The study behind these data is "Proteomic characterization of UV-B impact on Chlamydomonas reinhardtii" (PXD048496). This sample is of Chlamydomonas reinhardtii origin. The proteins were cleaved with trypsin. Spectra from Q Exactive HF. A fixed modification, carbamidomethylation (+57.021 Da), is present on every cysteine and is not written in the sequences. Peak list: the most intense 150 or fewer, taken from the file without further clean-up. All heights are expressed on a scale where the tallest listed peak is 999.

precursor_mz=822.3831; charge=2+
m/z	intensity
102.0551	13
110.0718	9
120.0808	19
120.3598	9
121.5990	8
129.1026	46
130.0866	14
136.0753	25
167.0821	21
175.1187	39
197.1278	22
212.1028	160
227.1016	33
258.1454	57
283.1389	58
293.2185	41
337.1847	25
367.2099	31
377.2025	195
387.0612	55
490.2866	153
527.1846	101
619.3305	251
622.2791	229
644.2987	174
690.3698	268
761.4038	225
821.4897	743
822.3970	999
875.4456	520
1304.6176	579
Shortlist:
1. [-17.0265]-QDLPNAM[+15.9949]NAAEITEK 99%
Elemental formula: C68H110N18O27S | Theoretical neutral mass: 1642.7509 Da | Mass error: +0.5 ppm | Explained intensity: 57% | Taxon: Chlamydomonas reinhardtii | Measured neutral mass: 1642.752 Da | Stretches of unproven order: Q1-L3, P4-A6, T13-K15
Annotated peaks: {"377.2025": "y3 +TEK", "490.2866": "y4 +I", "619.3305": "y5 +E", "690.3698": "y6 +A", "761.4038": "y7 +A", "875.4456": "y8 +N", "1304.6176": "y12", "622.2791": "b6", "129.1026": "y1-H2O", "130.0866": "y1-NH3", "258.1454": "y2-H2O", "644.2987": "y12-NH3^2+", "212.1028": "int(PN)", "283.1389": "int(PNA)", "102.0551": "E immonium"}